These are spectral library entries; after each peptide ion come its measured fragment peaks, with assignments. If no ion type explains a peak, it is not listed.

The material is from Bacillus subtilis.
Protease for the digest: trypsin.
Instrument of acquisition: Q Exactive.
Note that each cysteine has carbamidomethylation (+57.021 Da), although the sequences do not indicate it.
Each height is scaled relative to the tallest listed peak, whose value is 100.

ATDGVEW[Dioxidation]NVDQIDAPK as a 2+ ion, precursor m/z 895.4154
129.102	29	y1-H2O
145.096	10	a2
157.096	17	int(GV)
173.092	30	b2
226.155	8	y2-H2O
227.136	9	y2-NH3
244.090	8	int(DQ)
244.166	90	y2
270.107	17	b3-H2O
272.122	32	int(DGV)
274.105	8	int(TDG)
288.120	16	b3
315.201	59	y3
343.162	9	int(VDQ)
345.136	69	b4
357.174	9	int(DQI)
373.169	9	int(TDGV)
416.214	66	a5
426.191	27	b5-H2O
430.227	52	y4
444.203	36	b5
543.307	20	y5
555.236	18	b6-H2O
573.248	17	b6
671.364	21	y6
786.407	64	y7
885.472	28	y8
999.505	100	y9
1199.581	43	y10-H2O
1200.550	21	y10-NH3
1217.585	41	y10
1328.590	29	y11-H2O
1346.631	57	y11
Estimated confidence: strong

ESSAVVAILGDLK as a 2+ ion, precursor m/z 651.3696
102.055	5	a1
129.102	6	y1-H2O
130.086	3	y1-NH3
143.117	3	int(AV-CO)
147.113	13	y1
171.113	5	int(AV)
189.087	15	a2
199.069	14	b2-H2O
217.082	6	b2
258.144	5	int(SAV)
260.198	17	y2
286.103	19	b3-H2O
286.140	9	int(LGD)
304.111	5	b3
357.137	50	b4-H2O
357.213	5	y3-H2O
375.152	15	b4
432.247	26	y4
456.208	18	b5-H2O
545.332	29	y5
555.273	12	b6-H2O
626.310	6	b7-H2O
658.408	22	y6
729.452	63	y7
828.524	100	y8
927.594	33	y9
998.630	5	y10
1085.655	13	y11
Estimated confidence: very strong

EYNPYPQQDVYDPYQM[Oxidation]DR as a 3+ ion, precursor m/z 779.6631
101.071	8	Imm-Q
136.075	72	Imm-Y
175.118	17	y1
198.125	4	int(PQ-CO)
226.117	29	int(PQ)
233.126	23	int(PY-CO)
261.124	10	int(PY)
265.120	20	a2
275.103	16	b2-H2O
279.097	5	int(YD)
293.116	15	b2
354.178	22	int(PQQ)
389.145	30	b3-H2O
407.158	20	b3
413.179	51	y6^2
437.183	5	y3
469.206	57	int(PQQD)
470.695	10	y7^2
471.200	11	y7^2 isotope
504.206	12	b4
565.233	15	y4
568.269	14	int(PQQDV)
639.280	9	a5
650.260	4	y10-H2O^2
667.275	14	b5
728.310	8	y5
729.322	21	int(PYPQQD)
731.340	4	int(PQQDVY)
825.364	100	y6
835.852	14	y13^2
940.369	31	y7
1039.451	17	y8-CH4SO
1103.453	37	y8
1135.455	9	b9
1202.526	4	y9
1317.521	5	y10
Estimated confidence: very strong

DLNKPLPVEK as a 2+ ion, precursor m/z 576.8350
102.055	8	Imm-E
129.102	66	y1-H2O
130.086	18	y1-NH3
147.113	30	y1
197.128	4	int(PV)
201.123	66	a2
211.142	3	int(PL)
229.117	34	b2
243.145	22	int(NK)
258.145	27	y2-H2O
276.157	19	y2
326.170	9	int(PVE)
343.162	7	b3
389.721	3	b7^2
454.273	2	y4-H2O
462.776	11	y8^2
472.279	58	y4
519.314	4	y9^2
568.320	10	b5
681.392	12	b6
682.407	100	y6
810.507	16	y7
877.506	11	b8
924.544	16	y8
Estimated confidence: very strong

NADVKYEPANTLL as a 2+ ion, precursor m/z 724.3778
102.055	12	Imm-E
136.075	20	Imm-Y
158.093	58	a2
186.087	100	b2
245.186	32	y2
283.138	20	int(PAN)
301.116	36	b3
400.181	33	b4
414.232	9	int(ADVK)
494.740	9	b9^2
551.753	14	b10^2
593.275	44	b11-H2O^2
602.286	33	b11^2
628.368	11	y6
673.333	9	b6-H2O
691.336	9	b6
820.394	54	b7
917.444	18	b8
988.476	47	b9
1102.524	19	b10
1185.547	20	b11-H2O
1203.555	11	b11
Estimated confidence: very strong